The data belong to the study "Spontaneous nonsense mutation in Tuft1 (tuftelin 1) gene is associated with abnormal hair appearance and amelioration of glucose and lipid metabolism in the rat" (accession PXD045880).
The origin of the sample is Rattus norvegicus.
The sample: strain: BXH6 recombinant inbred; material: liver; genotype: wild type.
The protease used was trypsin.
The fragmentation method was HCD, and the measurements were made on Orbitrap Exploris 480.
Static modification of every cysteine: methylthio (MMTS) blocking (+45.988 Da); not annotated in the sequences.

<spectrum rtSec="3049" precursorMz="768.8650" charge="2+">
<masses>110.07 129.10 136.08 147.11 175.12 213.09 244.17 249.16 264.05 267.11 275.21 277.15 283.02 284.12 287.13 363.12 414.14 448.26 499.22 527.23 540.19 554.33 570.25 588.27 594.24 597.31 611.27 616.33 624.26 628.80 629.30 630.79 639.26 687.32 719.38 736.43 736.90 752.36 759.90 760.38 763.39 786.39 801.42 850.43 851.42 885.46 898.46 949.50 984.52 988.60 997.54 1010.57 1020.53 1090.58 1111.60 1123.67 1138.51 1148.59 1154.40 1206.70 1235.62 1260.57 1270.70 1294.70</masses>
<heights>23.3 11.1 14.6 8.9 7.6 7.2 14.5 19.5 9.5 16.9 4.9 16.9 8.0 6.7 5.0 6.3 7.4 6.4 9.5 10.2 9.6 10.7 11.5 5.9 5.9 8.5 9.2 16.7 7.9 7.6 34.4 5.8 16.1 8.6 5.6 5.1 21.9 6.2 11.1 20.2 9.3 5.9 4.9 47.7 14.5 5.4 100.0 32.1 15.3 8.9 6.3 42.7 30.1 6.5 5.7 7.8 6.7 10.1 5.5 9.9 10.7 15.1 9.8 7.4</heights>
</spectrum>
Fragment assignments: 147.11 y1, 275.21 y2, 616.33 y5, 801.42 y7, 898.46 y8, 997.54 y9, 1260.57 y11, 630.79 y11(2+), 687.32 y12(2+), 277.15 b2, 540.19 b4, 639.26 b5, 129.10 y1-18, 249.16 a2, 611.27 a5, 363.12 internal-CNV, 624.26 internal-PGQPED, 136.08 Y immonium
Peptide matches: {"YLCNVPGQPEDKK": 0.99}
PTMs: only the fixed ones
Elemental formula: C66H105N17O21S2
Theoretical neutral mass: 1535.7112 Da
Error: +2.7 ppm
Protein: Long-chain fatty acid transport protein 5 (Slc27a5, Q9ES38)
Residues: 388-400
Precursor neutral mass: 1535.715 Da
Probably co-isolated: ETASQAVSSEVSSVR [z=2] - 175.12 y1, 588.27 b6, 763.39 y7, 850.43 y8, 949.50 y9, 1020.53 y10, 1148.59 y11, 1235.62 y12